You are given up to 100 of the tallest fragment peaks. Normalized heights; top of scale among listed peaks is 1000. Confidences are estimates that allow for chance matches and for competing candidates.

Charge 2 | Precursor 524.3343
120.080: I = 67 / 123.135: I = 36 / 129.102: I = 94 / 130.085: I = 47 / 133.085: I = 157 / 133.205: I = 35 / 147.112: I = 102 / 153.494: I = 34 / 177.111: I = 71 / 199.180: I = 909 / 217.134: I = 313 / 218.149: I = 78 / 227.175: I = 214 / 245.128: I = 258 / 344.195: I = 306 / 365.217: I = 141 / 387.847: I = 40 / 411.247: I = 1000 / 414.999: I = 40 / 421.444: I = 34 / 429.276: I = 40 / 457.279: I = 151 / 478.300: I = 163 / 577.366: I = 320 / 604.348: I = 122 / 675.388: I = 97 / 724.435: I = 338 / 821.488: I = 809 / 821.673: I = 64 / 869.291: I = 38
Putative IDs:
* IIPFVLFAK | 99%
PTMs: none | Monoisotopic mass: 1046.6528 Da | Mass error: +1.2 ppm | Intensity explained: 90% | Bond coverage: 7 of 8 | Organism: Caenorhabditis elegans | Measured neutral mass: 1046.654 Da | Order taken from the database: none
Interpreted peaks: 147.112 (y1), 218.149 (y2), 365.217 (y3), 478.300 (y4), 577.366 (y5), 724.435 (y6), 821.488 (y7), 411.247 (y7++), 227.175 (b2), 129.102 (y1-H2O), 130.085 (y1-NH3), 199.180 (a2), 217.134 (int. PF-CO), 245.128 (int. PF), 344.195 (int. PFV), 457.279 (int. IPFV), 604.348 (int. PFVLF), 675.388 (int. PFVLFA), 120.080 (Imm-F)

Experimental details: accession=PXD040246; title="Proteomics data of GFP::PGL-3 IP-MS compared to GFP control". The sample was sourced from Caenorhabditis elegans. Sample conditions: material: embryos; treatment: heat stress (26 °C); extract: GFP-Trap immunoprecipitation. Enzyme used for proteolysis: trypsin. Acquisition details: instrument Orbitrap Exploris 480, fragmentation HCD.